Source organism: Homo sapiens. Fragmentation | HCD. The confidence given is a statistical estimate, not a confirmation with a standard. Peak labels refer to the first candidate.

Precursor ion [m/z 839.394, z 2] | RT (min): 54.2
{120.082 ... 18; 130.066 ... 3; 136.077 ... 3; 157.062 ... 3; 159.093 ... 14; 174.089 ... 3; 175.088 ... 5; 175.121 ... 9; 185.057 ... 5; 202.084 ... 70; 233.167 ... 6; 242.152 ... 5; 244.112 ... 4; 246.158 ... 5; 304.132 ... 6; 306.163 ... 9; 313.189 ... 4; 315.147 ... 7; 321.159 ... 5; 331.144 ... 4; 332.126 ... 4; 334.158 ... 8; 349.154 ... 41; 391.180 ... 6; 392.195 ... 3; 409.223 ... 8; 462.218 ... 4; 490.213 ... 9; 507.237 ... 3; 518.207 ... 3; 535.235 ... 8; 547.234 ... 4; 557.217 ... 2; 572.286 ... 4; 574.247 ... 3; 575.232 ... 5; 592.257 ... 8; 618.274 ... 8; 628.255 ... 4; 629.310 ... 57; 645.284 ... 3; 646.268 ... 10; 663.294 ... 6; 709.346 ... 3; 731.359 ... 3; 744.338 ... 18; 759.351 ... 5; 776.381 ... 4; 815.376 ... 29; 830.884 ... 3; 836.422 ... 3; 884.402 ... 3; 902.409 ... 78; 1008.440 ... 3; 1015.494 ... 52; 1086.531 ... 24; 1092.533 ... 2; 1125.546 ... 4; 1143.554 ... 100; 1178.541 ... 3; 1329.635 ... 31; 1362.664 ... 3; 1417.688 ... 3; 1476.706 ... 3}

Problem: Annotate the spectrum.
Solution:
175.121: y1 +R
246.158: y2 +A
409.223: y3 +Y
572.286: y4 +Y
629.310: y5 +G
744.338: y6 +D
815.376: y7 +A
902.409: y8 +S
1015.494: y9 +L
1086.531: y10 +A
1143.554: y11 +G
1329.635: y12 +W
1476.706: y13 +F
202.084: b2 +SN
349.154: b3 +F
535.235: b4 +W
592.257: b5 +G
663.294: b6 +A
776.381: b7 +L
392.195: y3-NH3
884.402: y8-H2O
1125.546: y11-H2O
185.057: b2-NH3
331.144: b3-H2O
332.126: b3-NH3
518.207: b4-NH3
574.247: b5-H2O
575.232: b5-NH3
645.284: b6-H2O
646.268: b6-NH3
759.351: b7-NH3
174.089: a2
321.159: a3
507.237: a4
830.884: precursor-NH3^2
242.152: int(GAL)
244.112: int(WG)
306.163: int(FW-CO)
315.147: int(WGA)
334.158: int(FW)
391.180: int(FWG)
462.218: int(FWGA)
120.082: Imm-F
136.077: Imm-Y
159.093: Imm-W

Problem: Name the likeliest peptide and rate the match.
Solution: SNFWGALSADGYYAR
Probability correct: 99%
Could also be: nothing close

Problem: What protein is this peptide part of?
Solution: Procollagen-lysine,2-oxoglutarate 5-dioxygenase 1 (PLOD1, Q02809), residues 416 to 430.